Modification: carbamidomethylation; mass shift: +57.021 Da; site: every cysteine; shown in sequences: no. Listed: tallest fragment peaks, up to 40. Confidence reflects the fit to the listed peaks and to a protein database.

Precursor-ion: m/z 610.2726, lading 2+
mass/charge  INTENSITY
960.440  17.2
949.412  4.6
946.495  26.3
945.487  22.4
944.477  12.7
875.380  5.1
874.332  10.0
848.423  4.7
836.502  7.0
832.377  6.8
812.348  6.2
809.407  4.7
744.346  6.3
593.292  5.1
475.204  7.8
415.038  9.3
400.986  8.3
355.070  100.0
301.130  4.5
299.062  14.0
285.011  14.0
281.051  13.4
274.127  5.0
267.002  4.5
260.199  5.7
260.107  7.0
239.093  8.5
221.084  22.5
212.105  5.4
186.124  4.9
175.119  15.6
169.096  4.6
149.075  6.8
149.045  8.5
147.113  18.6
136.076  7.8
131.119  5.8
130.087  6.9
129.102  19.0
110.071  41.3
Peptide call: MQTQFTDAQK + a sodium ion in place of a proton (+21.982 Da) (site open)
How sure: tentative
Observed mass: 1218.531 Da
Annotation: 129.102 (y1-H2O), 130.087 (y1-NH3), 147.113 (y1), 260.107 (b2), 874.332 (b7), 960.440 (y8)

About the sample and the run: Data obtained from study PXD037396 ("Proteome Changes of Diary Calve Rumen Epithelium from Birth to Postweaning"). Source species: Bos taurus. The sample: strain: Holstein; material: rumen epithelium. The peptides come from proteins digested with trypsin. The measurements used Q Exactive HF as the mass spectrometer and HCD for fragmentation.